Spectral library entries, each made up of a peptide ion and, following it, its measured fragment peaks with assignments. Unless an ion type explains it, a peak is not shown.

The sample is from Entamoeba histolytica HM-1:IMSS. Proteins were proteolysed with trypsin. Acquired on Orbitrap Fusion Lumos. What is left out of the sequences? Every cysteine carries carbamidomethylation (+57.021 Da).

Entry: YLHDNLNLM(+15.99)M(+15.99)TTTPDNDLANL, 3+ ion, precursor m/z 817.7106
	Mz 228.134 Int 1572 = y2-H2O
	Mz 229.118 Int 3728 = y2-NH3
	Mz 246.145 Int 3696 = y2
	Mz 300.155 Int 992 = y3-NH3
	Mz 317.182 Int 743 = y3
	Mz 327.130 Int 1934 = internal-PDN
	Mz 341.218 Int 600 = internal-LNL
	Mz 414.214 Int 1089 = b3
	Mz 442.157 Int 10000 = internal-PDND
	Mz 529.241 Int 663 = b4
	Mz 555.240 Int 1268 = internal-PDNDL
	Mz 626.282 Int 893 = internal-PDNDLA
	Mz 643.284 Int 1125 = b5
	Mz 731.325 Int 688 = b12-H2O++
	Mz 756.367 Int 2107 = b6
	Mz 781.851 Int 953 = b13-H2O++
	Mz 853.387 Int 634 = b7-NH3
	Mz 854.386 Int 704 = y8-NH3
	Mz 870.411 Int 2966 = b7
	Mz 983.495 Int 3162 = b8
	Mz 1066.535 Int 761 = b9-CH4SO
	Mz 1130.530 Int 2340 = b9
	Mz 1516.709 Int 701 = b13-CH4SO
	Mz 1562.700 Int 1550 = b13-H2O
	Mz 1580.708 Int 1548 = b13
How sure: secure, 99%

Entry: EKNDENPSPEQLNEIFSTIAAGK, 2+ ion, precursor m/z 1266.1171
	Mz 186.123 Int 797 = y2-H2O
	Mz 204.134 Int 3901 = y2
	Mz 240.135 Int 1918 = b2-H2O
	Mz 275.172 Int 5195 = y3
	Mz 346.209 Int 7744 = y4
	Mz 355.161 Int 1416 = b3-NH3
	Mz 359.120 Int 867 = internal-NDE
	Mz 372.187 Int 1094 = b3
	Mz 459.294 Int 2791 = y5
	Mz 469.206 Int 1199 = b4-H2O
	Mz 473.164 Int 1208 = internal-NDEN
	Mz 487.215 Int 2074 = b4
	Mz 560.339 Int 1815 = y6
	Mz 598.246 Int 1387 = b5-H2O
	Mz 616.257 Int 2661 = b5
	Mz 647.372 Int 4512 = y7
	Mz 711.328 Int 1196 = internal-PEQLNE
	Mz 712.287 Int 2148 = b6-H2O
	Mz 713.274 Int 1875 = b6-NH3
	Mz 730.300 Int 6167 = b6
	Mz 794.440 Int 4995 = y8
	Mz 804.349 Int 891 = b14-NH3++
	Mz 812.858 Int 1223 = b14++
	Mz 827.347 Int 890 = b7
	Mz 896.375 Int 1627 = b8-H2O
	Mz 897.367 Int 1478 = b8-NH3
	Mz 901.471 Int 862 = y17++
	Mz 901.971 Int 1129 = y17++ iso1
	Mz 907.524 Int 1965 = y9
	Mz 914.385 Int 3813 = b8
	Mz 942.936 Int 1158 = b16++
	Mz 1036.561 Int 948 = y10
	Mz 1140.483 Int 1070 = b10
	Mz 1150.612 Int 2383 = y11
	Mz 1257.115 Int 2793 = parent-H2O++
	Mz 1257.613 Int 6421 = parent-NH3++
	Mz 1263.699 Int 1606 = y12
	Mz 1268.532 Int 1295 = b11
	Mz 1381.628 Int 1153 = b12
	Mz 1391.763 Int 1305 = y13
	Mz 1495.670 Int 831 = b13
	Mz 1600.823 Int 850 = y15-NH3
	Mz 1617.847 Int 7666 = y15
	Mz 1624.706 Int 1244 = b14
	Mz 1704.890 Int 1372 = y16
	Mz 1720.776 Int 845 = b15-NH3
	Mz 1737.807 Int 1494 = b15
	Mz 1784.913 Int 1259 = y17-NH3
	Mz 1801.933 Int 10000 = y17
	Mz 1884.855 Int 1057 = b16
	Mz 1915.971 Int 1898 = y18
How sure: secure, 99%